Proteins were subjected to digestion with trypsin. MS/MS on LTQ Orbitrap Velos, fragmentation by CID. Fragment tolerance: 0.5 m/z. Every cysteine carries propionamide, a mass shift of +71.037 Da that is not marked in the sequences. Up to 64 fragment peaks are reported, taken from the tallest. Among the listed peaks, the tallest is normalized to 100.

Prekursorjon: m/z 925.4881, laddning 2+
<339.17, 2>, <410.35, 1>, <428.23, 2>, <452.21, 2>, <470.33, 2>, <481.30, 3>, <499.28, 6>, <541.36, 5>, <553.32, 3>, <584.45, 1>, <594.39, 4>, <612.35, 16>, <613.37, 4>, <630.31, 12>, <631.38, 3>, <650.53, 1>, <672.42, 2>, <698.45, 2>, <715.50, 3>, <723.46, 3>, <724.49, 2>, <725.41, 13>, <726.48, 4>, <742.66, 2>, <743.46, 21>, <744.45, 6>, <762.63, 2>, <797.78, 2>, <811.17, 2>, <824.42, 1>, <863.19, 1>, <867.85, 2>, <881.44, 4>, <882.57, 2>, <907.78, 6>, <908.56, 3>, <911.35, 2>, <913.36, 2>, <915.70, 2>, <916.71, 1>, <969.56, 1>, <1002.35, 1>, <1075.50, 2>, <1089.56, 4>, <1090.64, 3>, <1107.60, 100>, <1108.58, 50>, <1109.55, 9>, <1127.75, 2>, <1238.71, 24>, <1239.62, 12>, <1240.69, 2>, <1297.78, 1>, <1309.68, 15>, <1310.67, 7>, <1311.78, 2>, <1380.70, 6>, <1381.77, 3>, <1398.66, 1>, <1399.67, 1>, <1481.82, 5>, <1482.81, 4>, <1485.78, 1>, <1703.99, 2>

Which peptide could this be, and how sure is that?
IAAITAAMPEGTGLTSFAK (very high)

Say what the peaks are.
541.36 is b6, 553.32 is y5, 594.39 is b7-H2O, 612.35 is b7, 613.37 is b7 M+1, 715.50 is a8, 723.46 is y7, 724.49 is y7 M+1, 725.41 is b8-H2O, 726.48 is b8-H2O M+1, 743.46 is b8, 744.45 is b8 M+1, 881.44 is y9, 882.57 is y9 M+1, 969.56 is b10, 1089.56 is y11-H2O, 1107.60 is y11, 1108.58 is y11 M+1, 1238.71 is y12, 1239.62 is y12 M+1, 1309.68 is y13, 1310.67 is y13 M+1, 1481.82 is y15, 1482.81 is y15 M+1, 1485.78 is b16

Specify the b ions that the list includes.
b6, b7, b8, b10 and b16.

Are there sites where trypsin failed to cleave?
The peptide contains none.

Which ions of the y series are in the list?
y5, y7, y9, y11, y12, y13 and y15.

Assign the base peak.
The m/z 1107.60 peak is y11, meaning the last 11 residues (PEGTGLTSFAK), charge 1+.